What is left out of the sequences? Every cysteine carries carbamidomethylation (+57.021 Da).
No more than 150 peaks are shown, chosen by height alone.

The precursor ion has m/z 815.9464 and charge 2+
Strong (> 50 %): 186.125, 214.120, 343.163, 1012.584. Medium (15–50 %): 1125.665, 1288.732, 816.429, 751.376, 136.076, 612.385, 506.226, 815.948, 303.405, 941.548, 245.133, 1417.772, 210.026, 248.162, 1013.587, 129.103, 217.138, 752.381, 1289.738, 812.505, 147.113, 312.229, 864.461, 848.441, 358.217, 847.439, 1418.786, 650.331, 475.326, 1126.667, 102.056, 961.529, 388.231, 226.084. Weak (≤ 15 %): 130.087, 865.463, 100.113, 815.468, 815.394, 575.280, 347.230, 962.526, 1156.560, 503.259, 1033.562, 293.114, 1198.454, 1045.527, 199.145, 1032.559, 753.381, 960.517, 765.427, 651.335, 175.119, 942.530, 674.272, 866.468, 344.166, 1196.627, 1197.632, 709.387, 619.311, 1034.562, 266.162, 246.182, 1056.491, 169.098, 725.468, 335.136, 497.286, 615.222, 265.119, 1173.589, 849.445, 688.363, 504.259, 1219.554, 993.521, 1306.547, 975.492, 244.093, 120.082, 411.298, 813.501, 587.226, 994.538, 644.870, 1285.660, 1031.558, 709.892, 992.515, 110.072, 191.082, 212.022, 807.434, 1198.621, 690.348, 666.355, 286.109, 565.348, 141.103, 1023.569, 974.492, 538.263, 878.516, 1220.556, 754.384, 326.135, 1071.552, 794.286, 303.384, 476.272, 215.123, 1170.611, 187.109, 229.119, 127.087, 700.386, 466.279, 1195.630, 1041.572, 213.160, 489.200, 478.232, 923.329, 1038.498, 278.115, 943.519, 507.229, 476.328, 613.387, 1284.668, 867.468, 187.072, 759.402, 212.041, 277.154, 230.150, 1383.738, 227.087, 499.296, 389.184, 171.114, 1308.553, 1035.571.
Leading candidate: NVEYLAESIHKVTK - 0.99
Formula: C73H119N19O23; Precursor error: +3.4 ppm; Explained intensity: 50%; Neutral mass: 1629.878 Da
Annotated peaks: 147.113: y1; 248.162: y2; 347.230: y3; 475.326: y4; 612.385: y5; 725.468: y6; 812.505: y7; 941.548: y8; 1012.584: y9; 1125.665: y10; 1288.732: y11; 644.870: y11²⁺; 1417.772: y12; 709.387: y12²⁺; 214.120: b2; 343.163: b3; 506.226: b4; 619.311: b5; 690.348: b6; 1156.560: b10; 1284.668: b11; 1383.738: b12; 129.103: y1-H2O; 130.087: y1-NH3; 230.150: y2-H2O; 700.386: y12-H2O²⁺; 326.135: b3-NH3; 489.200: b4-NH3; 186.125: a2; 478.232: a4; 807.434: precursor-NH3²⁺; 815.948: precursor²⁺; 229.119: internal VE; 265.119: internal EY-CO; 266.162: internal HK; 277.154: internal YL; 293.114: internal EY; 466.279: internal SIHK; 102.056: imm(E); 110.072: imm(H); 136.076: imm(Y); 215.123: b2 13C; 344.166: b3 13C; 476.328: y4 13C; 507.229: b4 13C; 613.387: y5 13C; 709.892: y12²⁺ 13C; 813.501: y7 13C; 1013.587: y9 13C; 1126.667: y10 13C; 1289.738: y11 13C; 1418.786: y12 13C

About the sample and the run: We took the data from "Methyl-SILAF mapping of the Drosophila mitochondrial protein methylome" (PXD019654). Species: Drosophila melanogaster. Protease: trypsin. Fragmentation mode: HCD.